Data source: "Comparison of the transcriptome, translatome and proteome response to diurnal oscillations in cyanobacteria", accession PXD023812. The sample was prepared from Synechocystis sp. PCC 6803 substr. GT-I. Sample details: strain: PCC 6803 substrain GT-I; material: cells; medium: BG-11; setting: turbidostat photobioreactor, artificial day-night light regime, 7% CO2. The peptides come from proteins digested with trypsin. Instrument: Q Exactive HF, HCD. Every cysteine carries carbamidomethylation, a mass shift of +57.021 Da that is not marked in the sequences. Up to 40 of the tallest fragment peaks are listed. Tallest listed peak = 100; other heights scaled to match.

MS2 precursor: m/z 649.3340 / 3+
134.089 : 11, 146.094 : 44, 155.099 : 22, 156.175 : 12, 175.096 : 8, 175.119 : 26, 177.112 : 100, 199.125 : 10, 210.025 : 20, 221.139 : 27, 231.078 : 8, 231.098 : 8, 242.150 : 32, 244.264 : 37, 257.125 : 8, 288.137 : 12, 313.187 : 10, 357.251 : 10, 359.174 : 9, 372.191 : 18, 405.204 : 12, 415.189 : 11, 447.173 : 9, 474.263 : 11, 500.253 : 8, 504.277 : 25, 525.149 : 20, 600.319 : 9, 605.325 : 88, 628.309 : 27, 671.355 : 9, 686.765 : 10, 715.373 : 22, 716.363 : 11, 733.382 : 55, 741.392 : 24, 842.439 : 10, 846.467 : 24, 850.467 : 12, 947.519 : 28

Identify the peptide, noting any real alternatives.
[-17.0265]-QFLQQLTEELQTTLDR
Estimated confidence: 0.99
Runners-up: none

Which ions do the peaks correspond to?
y1 (175.119); y4 (504.277); y5 (605.325); y6 (733.382); y7 (846.467); b3 (372.191); b4 (500.253); b5 (628.309); b6 (741.392); b7 (842.439); y6-H2O (715.373); y6-NH3 (716.363)